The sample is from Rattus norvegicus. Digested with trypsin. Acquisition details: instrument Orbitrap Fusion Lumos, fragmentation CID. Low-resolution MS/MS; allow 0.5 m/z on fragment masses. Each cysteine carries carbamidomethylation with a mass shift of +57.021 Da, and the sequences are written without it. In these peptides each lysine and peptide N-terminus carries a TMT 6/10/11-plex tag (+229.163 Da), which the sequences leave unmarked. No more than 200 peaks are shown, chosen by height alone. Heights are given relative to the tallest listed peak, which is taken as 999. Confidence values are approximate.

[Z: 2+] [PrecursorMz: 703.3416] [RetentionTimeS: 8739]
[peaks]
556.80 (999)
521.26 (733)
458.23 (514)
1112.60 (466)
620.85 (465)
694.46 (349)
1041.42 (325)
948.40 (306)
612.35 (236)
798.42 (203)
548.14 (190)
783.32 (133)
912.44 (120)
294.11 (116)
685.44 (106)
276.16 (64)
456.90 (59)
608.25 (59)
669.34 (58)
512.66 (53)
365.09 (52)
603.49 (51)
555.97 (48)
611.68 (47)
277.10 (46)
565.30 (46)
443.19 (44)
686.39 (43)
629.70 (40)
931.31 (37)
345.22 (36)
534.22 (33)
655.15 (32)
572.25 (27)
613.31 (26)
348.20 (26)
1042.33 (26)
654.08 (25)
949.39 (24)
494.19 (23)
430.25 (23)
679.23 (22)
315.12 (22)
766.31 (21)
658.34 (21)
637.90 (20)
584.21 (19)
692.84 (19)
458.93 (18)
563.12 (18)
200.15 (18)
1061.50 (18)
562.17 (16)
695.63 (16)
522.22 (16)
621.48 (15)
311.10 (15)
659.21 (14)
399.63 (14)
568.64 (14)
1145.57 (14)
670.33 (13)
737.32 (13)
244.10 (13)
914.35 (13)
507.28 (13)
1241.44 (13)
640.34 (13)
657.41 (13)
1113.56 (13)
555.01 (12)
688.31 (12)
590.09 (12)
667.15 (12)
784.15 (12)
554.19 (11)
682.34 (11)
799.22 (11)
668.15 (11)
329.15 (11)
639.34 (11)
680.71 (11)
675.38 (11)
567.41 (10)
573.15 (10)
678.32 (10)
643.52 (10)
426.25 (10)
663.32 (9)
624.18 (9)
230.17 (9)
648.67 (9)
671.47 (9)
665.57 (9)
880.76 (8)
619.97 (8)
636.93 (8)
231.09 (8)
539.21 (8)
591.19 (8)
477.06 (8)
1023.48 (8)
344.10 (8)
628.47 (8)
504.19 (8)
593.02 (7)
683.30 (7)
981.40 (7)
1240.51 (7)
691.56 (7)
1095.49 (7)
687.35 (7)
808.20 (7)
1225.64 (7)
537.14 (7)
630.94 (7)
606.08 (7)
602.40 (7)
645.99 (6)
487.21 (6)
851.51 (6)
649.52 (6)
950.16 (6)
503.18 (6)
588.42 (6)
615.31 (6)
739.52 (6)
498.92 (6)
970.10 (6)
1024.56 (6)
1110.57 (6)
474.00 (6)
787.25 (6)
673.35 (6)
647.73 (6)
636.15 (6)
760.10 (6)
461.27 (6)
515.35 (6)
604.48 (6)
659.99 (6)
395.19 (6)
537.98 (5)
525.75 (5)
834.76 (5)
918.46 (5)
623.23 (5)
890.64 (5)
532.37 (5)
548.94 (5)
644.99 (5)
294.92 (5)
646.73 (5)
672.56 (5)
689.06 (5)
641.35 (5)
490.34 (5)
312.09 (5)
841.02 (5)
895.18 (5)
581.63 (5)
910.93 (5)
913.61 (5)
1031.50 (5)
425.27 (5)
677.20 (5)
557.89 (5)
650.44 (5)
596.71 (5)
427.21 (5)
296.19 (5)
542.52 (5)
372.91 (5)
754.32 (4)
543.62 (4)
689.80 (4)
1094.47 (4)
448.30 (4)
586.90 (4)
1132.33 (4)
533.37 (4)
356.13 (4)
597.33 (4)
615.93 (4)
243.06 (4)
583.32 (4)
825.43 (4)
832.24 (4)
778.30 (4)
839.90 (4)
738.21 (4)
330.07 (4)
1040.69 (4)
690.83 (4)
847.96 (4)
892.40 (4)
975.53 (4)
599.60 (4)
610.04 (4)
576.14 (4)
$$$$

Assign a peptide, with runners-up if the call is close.
DIPNENEAQF
Probability: 0.99

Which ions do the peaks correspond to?
276.16 y2-H2O
294.11 y2
345.22 b1
348.20 y3-NH3
365.09 y3
430.25 a2
458.23 b2
494.19 y4
608.25 y5
669.34 b4
670.33 b4 iso1
694.46 precursor-H2O++
798.42 b5
912.44 b6
913.61 b6 iso1
931.31 y8-NH3
948.40 y8
949.39 y8 iso1
1041.42 b7
1042.33 b7 iso1
1112.60 b8
1113.56 b8 iso1

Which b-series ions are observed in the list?
b1, b2, b4, b5, b6, b7 and b8.

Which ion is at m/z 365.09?
The peak at m/z 365.09 is the ion y3, which here means the last 3 residues (AQF), charge 1+.

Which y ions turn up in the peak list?
y2, y3, y4, y5 and y8.